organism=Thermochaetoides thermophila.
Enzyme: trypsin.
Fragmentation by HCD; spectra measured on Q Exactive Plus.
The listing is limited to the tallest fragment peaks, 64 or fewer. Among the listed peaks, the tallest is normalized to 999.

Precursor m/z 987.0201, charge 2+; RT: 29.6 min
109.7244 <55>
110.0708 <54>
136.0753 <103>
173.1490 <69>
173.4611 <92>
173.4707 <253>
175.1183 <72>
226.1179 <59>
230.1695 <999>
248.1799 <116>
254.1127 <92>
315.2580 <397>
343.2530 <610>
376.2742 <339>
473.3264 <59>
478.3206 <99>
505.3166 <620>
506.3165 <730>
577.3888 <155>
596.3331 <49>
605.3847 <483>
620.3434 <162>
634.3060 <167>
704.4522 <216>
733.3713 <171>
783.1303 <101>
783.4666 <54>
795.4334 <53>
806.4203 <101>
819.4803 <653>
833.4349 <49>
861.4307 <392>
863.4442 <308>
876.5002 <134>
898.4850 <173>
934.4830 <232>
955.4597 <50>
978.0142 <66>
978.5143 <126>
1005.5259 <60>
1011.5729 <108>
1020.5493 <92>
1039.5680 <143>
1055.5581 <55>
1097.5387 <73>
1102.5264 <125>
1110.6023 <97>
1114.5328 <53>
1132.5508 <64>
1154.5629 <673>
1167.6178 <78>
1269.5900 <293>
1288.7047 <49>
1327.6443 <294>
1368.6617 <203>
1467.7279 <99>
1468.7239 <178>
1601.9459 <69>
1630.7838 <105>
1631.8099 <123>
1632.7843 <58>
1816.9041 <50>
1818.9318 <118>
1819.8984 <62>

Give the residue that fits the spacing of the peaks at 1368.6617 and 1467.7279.
The distance between the peaks is 99.0662, which fits the residue mass of valine (V), 99.0684.

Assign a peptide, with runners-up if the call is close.
(tmt)-IYVVDGYAGWDEK(tmt) (0.99)

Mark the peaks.
230.1695 cleaved tag
506.3165 b2
1154.5629 y8
819.4803 b5
505.3166 y2
343.2530 b1
605.3847 b3
315.2580 a1
376.2742 y1
863.4442 y5
1269.5900 y9
934.4830 y6
704.4522 b4
1368.6617 y10
1468.7239 b11
620.3434 y3
577.3888 a3
1039.5680 b7
876.5002 b6
978.5143 precursor-NH3(2+)
1011.5729 a7
1630.7838 y12
136.0753 imm Y
806.4203 y4
1467.7279 y11
478.3206 a2
1110.6023 b8
1167.6178 b9
1097.5387 y7
978.0142 precursor-H2O(2+)

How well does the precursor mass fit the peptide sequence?
Theory gives m/z 987.0247; the error is then -4.6 ppm.

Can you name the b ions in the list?
b1, b2, b3, b4, b5, b6, b7, b8, b9 and b11.